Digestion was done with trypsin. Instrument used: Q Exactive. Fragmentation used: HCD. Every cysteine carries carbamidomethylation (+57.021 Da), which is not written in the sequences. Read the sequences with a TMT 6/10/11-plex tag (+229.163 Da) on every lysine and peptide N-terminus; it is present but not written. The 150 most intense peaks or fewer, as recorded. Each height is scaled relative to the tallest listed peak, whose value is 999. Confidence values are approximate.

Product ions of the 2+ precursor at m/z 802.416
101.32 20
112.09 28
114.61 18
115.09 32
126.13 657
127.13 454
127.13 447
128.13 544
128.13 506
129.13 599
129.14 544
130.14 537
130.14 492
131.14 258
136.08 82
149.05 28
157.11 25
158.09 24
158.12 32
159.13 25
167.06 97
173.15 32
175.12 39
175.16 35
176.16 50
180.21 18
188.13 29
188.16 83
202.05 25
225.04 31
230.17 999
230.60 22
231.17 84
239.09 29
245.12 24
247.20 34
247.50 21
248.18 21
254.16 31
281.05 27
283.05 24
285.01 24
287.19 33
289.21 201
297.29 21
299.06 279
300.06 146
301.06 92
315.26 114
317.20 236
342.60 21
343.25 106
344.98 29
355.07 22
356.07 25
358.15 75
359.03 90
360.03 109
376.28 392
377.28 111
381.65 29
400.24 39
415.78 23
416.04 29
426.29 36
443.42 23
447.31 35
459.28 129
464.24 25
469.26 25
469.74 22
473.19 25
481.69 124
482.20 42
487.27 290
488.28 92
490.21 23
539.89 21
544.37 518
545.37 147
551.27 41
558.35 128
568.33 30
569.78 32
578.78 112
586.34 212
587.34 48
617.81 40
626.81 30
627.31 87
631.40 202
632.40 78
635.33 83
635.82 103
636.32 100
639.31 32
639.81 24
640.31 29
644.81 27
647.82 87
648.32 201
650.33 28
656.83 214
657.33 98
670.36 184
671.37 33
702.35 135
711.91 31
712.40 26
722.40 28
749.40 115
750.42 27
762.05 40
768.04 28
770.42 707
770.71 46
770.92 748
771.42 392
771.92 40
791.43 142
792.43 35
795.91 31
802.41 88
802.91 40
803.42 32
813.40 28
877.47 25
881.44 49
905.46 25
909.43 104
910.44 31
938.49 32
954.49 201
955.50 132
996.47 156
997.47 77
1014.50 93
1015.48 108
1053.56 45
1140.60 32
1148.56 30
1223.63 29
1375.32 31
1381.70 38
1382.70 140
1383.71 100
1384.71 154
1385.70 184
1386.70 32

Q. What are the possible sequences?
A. SM(+15.99)SVYCSPAK (very strong, 99%)

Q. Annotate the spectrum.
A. 230.17 -> whole tag, 770.92 -> prec-64(2+)+i, 770.42 -> prec-64(2+), 126.13 -> reporter, 129.13 -> reporter, 128.13 -> reporter, 129.14 -> reporter, 130.14 -> reporter, 544.37 -> y3, 128.13 -> reporter, 130.14 -> reporter, 127.13 -> reporter, 127.13 -> reporter, 376.28 -> y1, 771.42 -> prec-64(2+)+2i, 487.27 -> b3-64, 131.14 -> reporter, 317.20 -> b1, 586.34 -> b4-64, 631.40 -> y4, 954.49 -> y6, 289.21 -> a1, 996.47 -> b7-64, 545.37 -> y3+i, 791.43 -> y5, 955.50 -> y6+i, 749.40 -> b5-64, 377.28 -> y1+i, 909.43 -> b6-64, 488.28 -> b3-64+i, 802.41 -> prec(2+), 231.17 -> whole tag+i, 136.08 -> imm. Y, 632.40 -> y4+i, 997.47 -> b7-64+i, 587.34 -> b4-64+i, 1053.56 -> y7, 551.27 -> b3, 771.92 -> prec-64(2+)+3i, 802.91 -> prec(2+)+i, 400.24 -> b2-64, 792.43 -> y5+i, 447.31 -> y2, 803.42 -> prec(2+)+2i, 1140.60 -> y8, 910.44 -> b6-64+i, 1223.63 -> y9-64, 813.40 -> b5, 650.33 -> b4, 464.24 -> b2